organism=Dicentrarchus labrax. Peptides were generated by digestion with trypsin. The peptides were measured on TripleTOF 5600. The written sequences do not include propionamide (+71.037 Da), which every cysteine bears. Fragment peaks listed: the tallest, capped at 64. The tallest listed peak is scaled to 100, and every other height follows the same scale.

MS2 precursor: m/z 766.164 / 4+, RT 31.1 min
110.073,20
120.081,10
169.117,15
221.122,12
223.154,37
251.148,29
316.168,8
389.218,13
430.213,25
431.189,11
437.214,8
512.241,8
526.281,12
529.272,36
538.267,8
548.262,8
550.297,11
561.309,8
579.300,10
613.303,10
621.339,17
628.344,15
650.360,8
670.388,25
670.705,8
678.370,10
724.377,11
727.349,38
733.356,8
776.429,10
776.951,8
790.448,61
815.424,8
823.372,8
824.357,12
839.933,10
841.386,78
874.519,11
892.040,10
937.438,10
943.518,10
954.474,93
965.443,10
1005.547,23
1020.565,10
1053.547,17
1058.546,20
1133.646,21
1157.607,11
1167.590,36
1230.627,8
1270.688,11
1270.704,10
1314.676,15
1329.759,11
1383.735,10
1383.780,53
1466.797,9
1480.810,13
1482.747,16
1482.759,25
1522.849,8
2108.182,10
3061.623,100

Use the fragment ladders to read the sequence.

Precursor m/z = 766.164, charge = 4+, neutral mass = 3060.627 Da.

y series, C-terminal end first, starting from the mass of water plus a proton (19.018):
y ion 389.218: +370.200 = a stretch of undetermined residues
y ion 526.281: +137.063 = H
y ion 613.303: +87.022 = S
y ion 727.349: +114.046 = a mass that would fit N, or G + G
y ion 841.386: +114.037 = N
y ion 954.474: +113.088 = L/I
y ion 1053.547: +99.073 = V
y ion 1167.590: +114.043 = N
y ion 1314.676: +147.086 = F
y ion 1482.747: +168.071 = a gap, perhaps A + P
Step from the final y ion to the whole peptide (MH+): 1578.89 = a stretch of undetermined residues

Take a proton (1.007) as the start and read the b series from the N-terminus:
b2 251.148: +250.141 = a gap, perhaps H + L/I
b ion 437.214: +186.066 = a gap, perhaps W, or A + D, or E + G
b ion 550.297: +113.083 = L/I
b ion 621.339: +71.042 = A
b ion 678.370: +57.031 = G
b ion 815.424: +137.054 = H
b ion 943.518: +128.094 = K
b ion 1058.546: +115.028 = D
b ion 1157.607: +99.061 = V
b ion 1270.688: +113.081 = L/I
b ion 1383.780: +113.092 = L/I
b ion 2108.182: +724.402 = a stretch of undetermined residues

Given the precursor mass, the b ion at 1383.780 and the y ion at 1482.747 break bonds that are 196.11 apart: a gap, perhaps P + V

Combined: {250.141}{186.066}LAGHKDVLL{196.11}{168.071}FNVLN{114.046}SH{370.200}. These steps give only the mass of each gap. Mass does not tell L from I, so L stands for either.

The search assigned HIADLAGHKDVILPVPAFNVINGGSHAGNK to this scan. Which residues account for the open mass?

- HI: calculated 250.143, observed 250.141
- AD: calculated 186.064, observed 186.066
- PV: calculated 196.121, observed 196.11
- PA: calculated 168.090, observed 168.071
- GG: calculated 114.043, observed 114.046
- AGNK: calculated 370.196, observed 370.200
Total: 3060.626 Da calculated, 3060.627 Da from the precursor.

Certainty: confident
Labelled peaks: {"3061.623": "prec+", "954.474": "y10+", "841.386": "y9+", "790.448": "b15++", "1383.780": "b13+", "727.349": "y8+", "223.154": "a2+", "1167.590": "y12+", "251.148": "b2+", "1058.546": "b10+", "110.073": "imm. H", "621.339": "b6+", "1053.547": "y11+", "1482.747": "y15+", "1314.676": "y13+", "389.218": "y4+", "1480.810": "b14+", "526.281": "y5+", "824.357": "y9-NH3+", "550.297": "b5+", "1270.688": "b12+", "1157.607": "b11+", "839.933": "y17++", "120.081": "imm. F", "579.300": "b11++", "613.303": "y6+", "678.370": "b7+", "937.438": "y10-NH3+", "943.518": "b9+", "2108.182": "b20+", "316.168": "internal PAF", "437.214": "b4+", "650.360": "a7+", "733.356": "y15-NH3++", "815.424": "b8+", "823.372": "y9-H2O+"}